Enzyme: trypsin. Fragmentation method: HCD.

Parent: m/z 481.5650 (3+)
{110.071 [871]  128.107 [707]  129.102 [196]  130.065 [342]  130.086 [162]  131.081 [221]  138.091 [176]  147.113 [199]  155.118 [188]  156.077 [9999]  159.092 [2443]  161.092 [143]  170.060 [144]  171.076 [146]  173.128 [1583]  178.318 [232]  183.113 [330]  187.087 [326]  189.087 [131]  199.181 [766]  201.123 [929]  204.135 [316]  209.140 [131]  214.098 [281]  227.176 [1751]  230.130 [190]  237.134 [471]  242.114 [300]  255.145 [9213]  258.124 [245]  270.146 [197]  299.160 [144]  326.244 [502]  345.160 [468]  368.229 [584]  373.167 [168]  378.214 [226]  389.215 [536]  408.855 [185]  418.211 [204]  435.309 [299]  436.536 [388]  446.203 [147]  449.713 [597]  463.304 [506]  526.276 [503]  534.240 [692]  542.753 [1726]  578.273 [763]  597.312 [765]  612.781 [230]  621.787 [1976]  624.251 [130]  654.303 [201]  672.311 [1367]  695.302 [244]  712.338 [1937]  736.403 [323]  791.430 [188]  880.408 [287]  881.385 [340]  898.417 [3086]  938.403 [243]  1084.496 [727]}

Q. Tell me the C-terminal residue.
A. K (lysine).

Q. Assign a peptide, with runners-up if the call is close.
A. VTSAWWDAHNAGK - very strong

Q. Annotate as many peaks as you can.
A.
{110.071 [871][imm H]  128.107 [707][unassigned]  129.102 [196][y1-H2O]  130.065 [342][unassigned]  130.086 [162][y1-NH3]  131.081 [221][unassigned]  138.091 [176][y3 2+]  147.113 [199][y1]  155.118 [188][unassigned]  156.077 [9999][unassigned]  159.092 [2443][imm W]  161.092 [143][int(TS-CO)]  170.060 [144][unassigned]  171.076 [146][int(TS-H2O)]  173.128 [1583][a2]  178.318 [232][unassigned]  183.113 [330][b2-H2O]  187.087 [326][unassigned]  189.087 [131][int(TS)]  199.181 [766][unassigned]  201.123 [929][b2]  204.135 [316][y2]  209.140 [131][unassigned]  214.098 [281][unassigned]  227.176 [1751][unassigned]  230.130 [190][int(AW-CO)]  237.134 [471][unassigned]  242.114 [300][unassigned]  255.145 [9213][unassigned]  258.124 [245][int(AW)]  270.146 [197][b3-H2O]  299.160 [144][y6 2+]  326.244 [502][unassigned]  345.160 [468][unassigned]  368.229 [584][unassigned]  373.167 [168][int(WW)]  378.214 [226][unassigned]  389.215 [536][y4]  408.855 [185][unassigned]  418.211 [204][unassigned]  435.309 [299][unassigned]  436.536 [388][unassigned]  446.203 [147][int(TSAW)]  449.713 [597][y8 2+]  463.304 [506][unassigned]  526.276 [503][y5]  534.240 [692][y9-NH3 2+]  542.753 [1726][y9 2+]  578.273 [763][y10 2+]  597.312 [765][y6]  612.781 [230][y11-H2O 2+]  621.787 [1976][y11 2+]  624.251 [130][unassigned]  654.303 [201][unassigned]  672.311 [1367][y12 2+]  695.302 [244][unassigned]  712.338 [1937][y7]  736.403 [323][unassigned]  791.430 [188][unassigned]  880.408 [287][y8-H2O]  881.385 [340][y8-NH3]  898.417 [3086][y8]  938.403 [243][unassigned]  1084.496 [727][y9]}

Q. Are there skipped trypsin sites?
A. No site was missed.

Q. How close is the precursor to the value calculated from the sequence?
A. Against the calculated m/z of 481.5652, the error is -0.5 ppm.